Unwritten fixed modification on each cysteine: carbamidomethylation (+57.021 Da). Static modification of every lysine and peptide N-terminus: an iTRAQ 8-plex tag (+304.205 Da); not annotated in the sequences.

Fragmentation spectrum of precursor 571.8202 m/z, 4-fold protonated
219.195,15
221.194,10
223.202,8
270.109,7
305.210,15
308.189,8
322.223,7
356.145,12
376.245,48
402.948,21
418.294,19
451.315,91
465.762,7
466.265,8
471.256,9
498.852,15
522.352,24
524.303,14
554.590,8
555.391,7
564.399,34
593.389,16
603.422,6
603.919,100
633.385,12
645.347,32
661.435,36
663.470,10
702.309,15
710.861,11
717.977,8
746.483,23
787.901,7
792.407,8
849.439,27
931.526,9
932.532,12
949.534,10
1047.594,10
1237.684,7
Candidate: IQSLADFGTPEEVAAK (prob. 0.99)
Formula: C88[13C]14H166N24[15N]2O32; Theoretical neutral mass: 2283.2572 Da; Precursor mass error: -2.4 ppm; Intensity explained: 31%; From protein: Uncharacterized protein (PTTT1_LOCUS12268, A0A8J9X4Q0); Species: Phaeodactylum tricornutum; Order taken from the database: Q2-S3, L4-D6, F7-T9, P10-V13
Fragment matches:
mz,ion
451.315,y1
522.352,y2
593.389,y3
1047.594,y7
524.303,y7^2
418.294,b1
633.385,b3
932.532,b6
1237.684,b9
356.145,internal-PEE
305.210,cleaved tag

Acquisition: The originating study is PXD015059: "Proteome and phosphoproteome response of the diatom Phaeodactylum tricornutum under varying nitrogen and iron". Source species: Phaeodactylum tricornutum. Recorded for this sample: material: cells. Peptides were generated by digestion with trypsin. The spectra were recorded on LTQ Orbitrap Velos.